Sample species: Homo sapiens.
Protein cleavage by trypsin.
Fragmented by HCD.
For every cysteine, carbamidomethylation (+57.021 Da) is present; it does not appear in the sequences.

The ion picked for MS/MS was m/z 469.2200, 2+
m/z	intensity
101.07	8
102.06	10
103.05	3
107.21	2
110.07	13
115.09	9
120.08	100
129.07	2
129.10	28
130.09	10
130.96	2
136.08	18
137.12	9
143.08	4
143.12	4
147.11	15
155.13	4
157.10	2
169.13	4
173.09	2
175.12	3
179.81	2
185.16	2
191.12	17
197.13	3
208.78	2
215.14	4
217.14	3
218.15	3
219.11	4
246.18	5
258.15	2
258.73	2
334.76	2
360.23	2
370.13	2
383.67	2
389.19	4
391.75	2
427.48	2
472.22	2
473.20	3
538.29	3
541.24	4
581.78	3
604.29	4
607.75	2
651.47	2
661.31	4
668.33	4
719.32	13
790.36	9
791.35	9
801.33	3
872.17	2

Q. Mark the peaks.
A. y1 147.11 | y2 246.18 | y3 360.23 | y5 604.29 | y6 719.32 | y7 790.36 | b2 219.11 | y1-H2O 129.10 | y1-NH3 130.09 | a2 191.12 | E immonium 102.06 | F immonium 120.08

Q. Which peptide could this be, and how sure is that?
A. FAN[Deamidated]DENVK (0.98)